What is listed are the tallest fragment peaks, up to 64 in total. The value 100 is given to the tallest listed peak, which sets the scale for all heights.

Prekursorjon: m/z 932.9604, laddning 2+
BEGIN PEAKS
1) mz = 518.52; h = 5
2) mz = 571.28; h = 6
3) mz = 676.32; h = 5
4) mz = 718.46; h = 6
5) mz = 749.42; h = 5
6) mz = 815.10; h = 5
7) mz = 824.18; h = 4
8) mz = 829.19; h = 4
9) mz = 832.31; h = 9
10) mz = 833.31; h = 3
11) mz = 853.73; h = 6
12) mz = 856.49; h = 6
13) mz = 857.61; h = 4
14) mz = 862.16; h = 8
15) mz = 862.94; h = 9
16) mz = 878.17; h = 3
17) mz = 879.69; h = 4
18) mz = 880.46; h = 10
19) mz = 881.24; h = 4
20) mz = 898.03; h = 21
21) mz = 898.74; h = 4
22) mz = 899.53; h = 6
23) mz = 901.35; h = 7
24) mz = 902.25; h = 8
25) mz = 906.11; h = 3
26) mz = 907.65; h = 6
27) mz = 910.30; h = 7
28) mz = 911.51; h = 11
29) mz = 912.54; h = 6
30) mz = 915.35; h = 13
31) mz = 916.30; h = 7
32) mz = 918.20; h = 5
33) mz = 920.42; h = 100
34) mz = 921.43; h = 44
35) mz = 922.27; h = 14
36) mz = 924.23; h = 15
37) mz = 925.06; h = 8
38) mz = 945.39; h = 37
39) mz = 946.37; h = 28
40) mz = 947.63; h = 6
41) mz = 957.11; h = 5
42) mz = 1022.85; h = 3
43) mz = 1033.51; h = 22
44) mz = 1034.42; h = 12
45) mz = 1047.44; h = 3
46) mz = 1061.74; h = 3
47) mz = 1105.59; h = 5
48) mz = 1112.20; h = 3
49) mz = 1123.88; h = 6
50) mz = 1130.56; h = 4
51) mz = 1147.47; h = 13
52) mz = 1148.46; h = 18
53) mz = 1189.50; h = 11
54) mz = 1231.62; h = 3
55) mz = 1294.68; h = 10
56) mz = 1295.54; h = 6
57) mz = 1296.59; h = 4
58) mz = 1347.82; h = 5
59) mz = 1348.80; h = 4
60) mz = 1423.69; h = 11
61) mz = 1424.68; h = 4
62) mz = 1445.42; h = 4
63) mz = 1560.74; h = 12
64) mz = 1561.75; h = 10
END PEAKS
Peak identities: 571.28 -> b6; 676.32 -> y7; 718.46 -> b7; 832.31 -> b8; 833.31 -> b8 iso1; 862.16 -> y16++; 920.42 -> y9; 921.43 -> y9 iso1; 924.23 -> prec-H2O++; 945.39 -> b9; 946.37 -> b9 iso1; 1033.51 -> y10; 1034.42 -> y10 iso1; 1130.56 -> y11-NH3; 1147.47 -> y11; 1189.50 -> b11; 1294.68 -> y12; 1295.54 -> y12 iso1; 1423.69 -> y13; 1424.68 -> y13 iso1; 1560.74 -> b15; 1561.75 -> b15 iso1
Interpretation: AALGEEFNLPM[Oxidation]GTNVTGK (secure, 99%)
Molecular formula: C80H129N21O28S; Calculated mass: 1863.9037 Da; Mass error: +1.4 ppm; Cleavages seen: 8 of 17; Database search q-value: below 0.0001; Observed mass: 1863.906 Da; Order not shown by the fragments: L3-E5, P10-M11, G12-V15, T16-K18

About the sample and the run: The material is from Eubacterium limosum. Experimental condition: strain: ATCC 8486; genome: CP019962.1; material: cells; treatment: gamma-butyrobetaine as growth substrate; dose: 50 mM; medium: defined anaerobic low salt medium. The digestion used trypsin. Which instrument? Orbitrap Fusion. Fragments were measured at unit resolution, so match them within 0.5 m/z.